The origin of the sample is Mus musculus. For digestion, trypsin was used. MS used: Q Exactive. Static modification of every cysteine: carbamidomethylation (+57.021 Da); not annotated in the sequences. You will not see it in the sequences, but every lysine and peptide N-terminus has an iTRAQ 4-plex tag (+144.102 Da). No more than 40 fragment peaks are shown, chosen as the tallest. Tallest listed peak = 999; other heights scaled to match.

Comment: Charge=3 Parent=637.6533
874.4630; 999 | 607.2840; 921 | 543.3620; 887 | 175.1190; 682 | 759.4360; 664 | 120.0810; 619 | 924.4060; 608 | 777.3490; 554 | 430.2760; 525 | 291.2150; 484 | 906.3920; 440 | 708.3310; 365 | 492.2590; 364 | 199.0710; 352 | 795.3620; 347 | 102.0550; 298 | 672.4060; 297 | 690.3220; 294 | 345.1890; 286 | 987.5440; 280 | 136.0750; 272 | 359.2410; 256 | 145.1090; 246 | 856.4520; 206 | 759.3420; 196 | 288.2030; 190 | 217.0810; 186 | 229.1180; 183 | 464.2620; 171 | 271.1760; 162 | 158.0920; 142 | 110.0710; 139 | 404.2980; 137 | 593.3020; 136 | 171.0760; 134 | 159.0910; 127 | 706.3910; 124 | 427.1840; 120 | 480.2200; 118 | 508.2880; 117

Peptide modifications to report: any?
No reportable modification.

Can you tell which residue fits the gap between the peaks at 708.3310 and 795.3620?
The gap equals 87.0310 and corresponds to serine (S), which has a residue mass of 87.0320.

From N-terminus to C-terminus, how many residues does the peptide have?
16 residues.

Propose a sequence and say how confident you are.
AEFDTSEIDSEIAALR - near certain, 99%

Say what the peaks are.
874.4630 y8, 607.2840 b4, 543.3620 y5, 175.1190 y1, 759.4360 y7, 120.0810 Imm-F, 924.4060 b7, 777.3490 b6-H2O, 430.2760 y4, 906.3920 b7-H2O, 708.3310 b5, 492.2590 b3, 199.0710 int(DT-H2O), 795.3620 b6, 102.0550 Imm-E, 672.4060 y6, 690.3220 b5-H2O, 345.1890 b2, 987.5440 y9, 359.2410 y3, 145.1090 whole tag, 856.4520 y8-H2O, 288.2030 y2, 217.0810 int(DT), 229.1180 int(ID), 464.2620 a3, 271.1760 y2-NH3, 158.0920 y1-NH3

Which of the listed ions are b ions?
b2, b3, b4, b5, b6 and b7.